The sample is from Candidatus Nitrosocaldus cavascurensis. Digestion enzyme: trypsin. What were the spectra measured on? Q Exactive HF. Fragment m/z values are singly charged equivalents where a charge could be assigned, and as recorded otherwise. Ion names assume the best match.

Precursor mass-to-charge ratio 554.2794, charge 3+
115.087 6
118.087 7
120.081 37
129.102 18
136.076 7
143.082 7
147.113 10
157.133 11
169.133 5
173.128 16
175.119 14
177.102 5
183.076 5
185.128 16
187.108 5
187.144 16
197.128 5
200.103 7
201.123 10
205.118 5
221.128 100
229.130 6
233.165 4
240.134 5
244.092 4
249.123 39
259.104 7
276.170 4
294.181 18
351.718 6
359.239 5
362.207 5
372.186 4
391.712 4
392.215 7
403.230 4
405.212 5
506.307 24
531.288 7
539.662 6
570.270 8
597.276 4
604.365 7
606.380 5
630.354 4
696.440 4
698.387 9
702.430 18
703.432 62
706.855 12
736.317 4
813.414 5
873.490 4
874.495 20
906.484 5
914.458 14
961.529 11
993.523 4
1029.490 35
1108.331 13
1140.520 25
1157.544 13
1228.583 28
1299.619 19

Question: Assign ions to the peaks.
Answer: y1 at 147.113, y2 at 294.181, y5 at 698.387, y6 at 813.414, y7 at 914.458, y8 at 1029.490, y9 at 1157.544, y10 at 1228.583, y11 at 1299.619, y12^2 at 706.855, b2 at 249.123, b3 at 362.207, y1-H2O at 129.102, y2-H2O at 276.170, y3-H2O at 405.212, y9-NH3 at 1140.520, y9-H2O^2 at 570.270, a2 at 221.128, int. AA-CO at 115.087, int. AA at 143.082, int. LA-CO at 157.133, int. LA at 185.128, int. AQ at 200.103, int. QD at 244.092, immonium F at 120.081

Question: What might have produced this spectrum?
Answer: TFLAAQDTDFKEFK - 99%

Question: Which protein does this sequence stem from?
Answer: Putative Surface associated S-layer protein (NCAV_0187, A0A2K5AP30), residues 473 to 486.